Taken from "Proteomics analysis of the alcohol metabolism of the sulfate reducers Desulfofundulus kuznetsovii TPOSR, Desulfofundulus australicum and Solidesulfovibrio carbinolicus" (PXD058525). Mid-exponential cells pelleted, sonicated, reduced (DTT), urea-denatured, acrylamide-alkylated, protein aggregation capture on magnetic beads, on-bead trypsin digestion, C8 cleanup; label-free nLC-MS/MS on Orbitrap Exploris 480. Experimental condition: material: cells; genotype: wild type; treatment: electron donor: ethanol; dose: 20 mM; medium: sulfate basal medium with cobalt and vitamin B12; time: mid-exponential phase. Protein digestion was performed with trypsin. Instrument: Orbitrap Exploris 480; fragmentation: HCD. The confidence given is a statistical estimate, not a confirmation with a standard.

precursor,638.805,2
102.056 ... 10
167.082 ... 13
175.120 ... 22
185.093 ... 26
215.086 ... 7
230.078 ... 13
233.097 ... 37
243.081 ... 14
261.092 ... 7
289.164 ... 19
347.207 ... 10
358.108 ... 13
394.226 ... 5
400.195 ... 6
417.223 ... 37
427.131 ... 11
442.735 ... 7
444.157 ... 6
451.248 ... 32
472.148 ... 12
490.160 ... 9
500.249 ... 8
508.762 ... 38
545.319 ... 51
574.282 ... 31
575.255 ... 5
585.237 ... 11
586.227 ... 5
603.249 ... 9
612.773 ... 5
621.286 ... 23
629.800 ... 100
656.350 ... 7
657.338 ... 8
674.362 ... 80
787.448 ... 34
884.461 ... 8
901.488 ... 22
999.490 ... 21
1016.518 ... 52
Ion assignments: parent-H2O++ (629.80), y5+ (674.36), y8+ (1016.52), y4+ (545.32), y8++ (508.76), y3+ (417.22), a2+ (233.10), y6+ (787.45), y7++ (451.25), y9++ (574.28), y7+ (901.49), y1+ (175.12), y8-NH3+ (999.49), y2+ (289.16), b2-H2O+ (243.08), b3-H2O+ (358.11), int. DN (230.08), b4-H2O+ (472.15), b5-H2O+ (585.24), a1+ (102.06), b4+ (490.16), b5+ (603.25), y8-NH3++ (500.25), y7-NH3+ (884.46), y5-NH3+ (657.34), y7-NH3++ (442.74), b2+ (261.09), y5-H2O+ (656.35), y3-NH3+ (400.20), b5-NH3+ (586.23), a5+ (575.26), y6++ (394.23)
Top hit: EMDNLEKQNR
ID confidence: very strong
Also possible: nothing close
PTMs: none | Bonds covered: 9 of 9 | Measured neutral mass: 1275.595 Da | Order not shown by the fragments: none